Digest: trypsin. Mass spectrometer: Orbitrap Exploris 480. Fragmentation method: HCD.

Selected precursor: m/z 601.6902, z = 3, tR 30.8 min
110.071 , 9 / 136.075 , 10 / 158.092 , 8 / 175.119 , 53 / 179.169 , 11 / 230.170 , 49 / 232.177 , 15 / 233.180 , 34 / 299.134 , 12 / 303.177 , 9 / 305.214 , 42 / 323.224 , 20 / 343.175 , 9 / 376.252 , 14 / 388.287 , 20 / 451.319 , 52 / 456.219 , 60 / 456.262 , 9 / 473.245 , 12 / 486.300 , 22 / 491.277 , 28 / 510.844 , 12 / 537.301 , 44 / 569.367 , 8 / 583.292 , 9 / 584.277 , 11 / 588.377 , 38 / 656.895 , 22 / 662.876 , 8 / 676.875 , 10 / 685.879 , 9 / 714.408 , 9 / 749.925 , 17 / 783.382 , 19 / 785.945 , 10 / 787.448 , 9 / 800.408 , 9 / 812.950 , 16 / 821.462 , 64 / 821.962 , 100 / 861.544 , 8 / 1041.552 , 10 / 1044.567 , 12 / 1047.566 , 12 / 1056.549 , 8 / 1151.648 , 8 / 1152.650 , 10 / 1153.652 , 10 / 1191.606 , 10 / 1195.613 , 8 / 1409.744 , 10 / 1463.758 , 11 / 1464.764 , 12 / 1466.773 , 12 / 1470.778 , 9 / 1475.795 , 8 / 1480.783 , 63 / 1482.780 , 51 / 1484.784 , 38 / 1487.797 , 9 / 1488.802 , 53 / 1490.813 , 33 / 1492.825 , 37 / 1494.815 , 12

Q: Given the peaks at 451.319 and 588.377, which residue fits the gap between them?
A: A residue mass of 137.059, that of histidine (H), matches the observed gap of 137.058.

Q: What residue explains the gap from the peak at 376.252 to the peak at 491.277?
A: gap=115.025; residue=aspartate (D); residue mass=115.027

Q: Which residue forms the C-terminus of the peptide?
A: That is lysine (K).

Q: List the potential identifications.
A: {"[+304.2071]-ADYEK[+304.2071]HK[+304.2071]": 0.99}

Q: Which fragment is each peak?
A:
ion	m/z
y1	451.319
whole tag	305.214
y2	588.377
b2	491.277
y5++	656.895
b4	783.382
b1	376.252
y3++	510.844
immonium Y	136.075
b6++	676.875
immonium H	110.071
y6++	714.408

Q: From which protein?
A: Immunoglobulin kappa constant (IGKC, P01834), residues 77 to 83 (not unique: other genes encoding it, 1).

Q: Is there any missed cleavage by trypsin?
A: Cleavage was missed after K5, for a total of 1.